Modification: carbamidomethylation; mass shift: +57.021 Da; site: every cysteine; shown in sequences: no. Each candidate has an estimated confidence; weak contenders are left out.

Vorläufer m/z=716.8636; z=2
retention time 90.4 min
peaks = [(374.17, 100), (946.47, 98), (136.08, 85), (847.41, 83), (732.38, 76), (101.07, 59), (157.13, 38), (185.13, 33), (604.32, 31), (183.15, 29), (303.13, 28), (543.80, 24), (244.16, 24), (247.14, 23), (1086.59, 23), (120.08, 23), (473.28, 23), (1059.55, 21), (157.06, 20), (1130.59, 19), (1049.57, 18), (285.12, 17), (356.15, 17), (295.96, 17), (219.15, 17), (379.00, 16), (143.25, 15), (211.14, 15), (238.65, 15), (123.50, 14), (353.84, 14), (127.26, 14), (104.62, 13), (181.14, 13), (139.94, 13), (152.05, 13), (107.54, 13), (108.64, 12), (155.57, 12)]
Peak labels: 473.28 -> y4, 604.32 -> y5 +M, 732.38 -> y7 +GA, 847.41 -> y8 +D, 946.47 -> y9 +V, 1059.55 -> y10 +I, 1130.59 -> y11 +A, 303.13 -> b3 +SSQ, 374.17 -> b4 +A, 157.06 -> b2-H2O, 285.12 -> b3-H2O, 356.15 -> b4-H2O, 157.13 -> AI-CO internal, 185.13 -> AI internal, 101.07 -> imm Q
Candidates:
1. SSQAIVDGAMNALR (99%)
Mods: none; Chemical formula: C58H101N19O21S; Calculated monoisotopic mass: 1431.7140 Da; Mass error: -1.0 ppm; Bonds covered: 7 of 13; Source protein: Protein disulfide-isomerase A6 (PDIA6, A0A671WDS1); Position in protein: 122-135

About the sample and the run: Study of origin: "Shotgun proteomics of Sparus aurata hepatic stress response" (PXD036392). The material is from Sparus aurata. Liver proteins extracted in urea/thiourea/CHAPS, cleaned up, SP3 digestion with Trypsin/LysC; 500 ng peptides on nanoLC (50 cm C18 EASY-Spray) coupled to Q Exactive, positive-mode DDA top-10 HCD, label-free. Proteins were subjected to digestion with trypsin. Recorded on Q Exactive.